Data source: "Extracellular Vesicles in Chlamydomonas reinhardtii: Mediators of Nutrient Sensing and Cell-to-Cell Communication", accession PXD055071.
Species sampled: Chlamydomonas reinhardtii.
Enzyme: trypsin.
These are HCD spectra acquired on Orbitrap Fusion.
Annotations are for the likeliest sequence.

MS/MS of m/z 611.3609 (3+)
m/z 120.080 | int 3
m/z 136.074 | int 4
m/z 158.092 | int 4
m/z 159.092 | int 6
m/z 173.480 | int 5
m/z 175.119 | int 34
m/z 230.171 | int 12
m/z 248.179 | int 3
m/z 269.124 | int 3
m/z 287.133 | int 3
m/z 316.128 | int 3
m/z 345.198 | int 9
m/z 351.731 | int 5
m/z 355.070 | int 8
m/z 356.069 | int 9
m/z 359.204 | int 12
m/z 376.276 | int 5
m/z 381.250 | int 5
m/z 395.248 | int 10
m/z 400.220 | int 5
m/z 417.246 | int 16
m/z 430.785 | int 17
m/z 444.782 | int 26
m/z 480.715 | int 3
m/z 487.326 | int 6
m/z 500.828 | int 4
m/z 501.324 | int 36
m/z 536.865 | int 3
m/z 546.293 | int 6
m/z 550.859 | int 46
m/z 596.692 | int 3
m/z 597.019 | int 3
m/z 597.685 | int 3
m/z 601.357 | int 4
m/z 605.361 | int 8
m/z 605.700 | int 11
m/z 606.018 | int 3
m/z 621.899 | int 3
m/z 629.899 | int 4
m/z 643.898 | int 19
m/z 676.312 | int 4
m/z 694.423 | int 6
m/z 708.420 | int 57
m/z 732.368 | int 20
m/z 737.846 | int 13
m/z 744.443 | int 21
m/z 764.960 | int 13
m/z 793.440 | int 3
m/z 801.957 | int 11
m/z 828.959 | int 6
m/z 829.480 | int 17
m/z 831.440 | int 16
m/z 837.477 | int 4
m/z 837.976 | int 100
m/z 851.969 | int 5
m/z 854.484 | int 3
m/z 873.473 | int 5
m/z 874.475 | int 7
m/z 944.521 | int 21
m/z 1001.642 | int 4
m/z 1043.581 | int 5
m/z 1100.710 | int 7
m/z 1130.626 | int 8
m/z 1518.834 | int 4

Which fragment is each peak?
y1-NH3 at 158.092; immonium W at 159.092; y1 at 175.119; whole tag at 230.171; y2-NH3 at 287.133; internal WE at 316.128; b1 at 345.198; b2 2+ at 351.731; b3 2+ at 395.248; y3-NH3 at 400.220; y3 at 417.246; b4 2+ at 444.782; b5 2+ at 501.324; y4 at 546.293; b6 2+ at 550.859; precursor-H2O 3+ at 605.361; precursor-H2O 3+ iso1 at 605.700; b7 2+ at 643.898; b8 2+ at 708.420; y5 at 732.368; y10 2+ at 744.443; b9 2+ at 764.960; b10 2+ at 829.480; y6 at 831.440; y7 at 944.521; b5 at 1001.642; y8 at 1043.581; b6 at 1100.710; y9 at 1130.626

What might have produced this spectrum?
[+229.1629]-DK[+229.1629]SVLVWELER
Match probability: 0.99

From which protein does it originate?
Small ribosomal subunit protein RACK1 (GBLP, P25387), residues 38 to 48 (shared; other genes: 1).

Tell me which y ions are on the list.
y1, y3, y4, y5, y6, y7, y8, y9 and y10.

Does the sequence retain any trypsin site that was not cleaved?
The count is 1, after K2.

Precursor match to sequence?
0.0 ppm, based on a calculated m/z of 611.3609.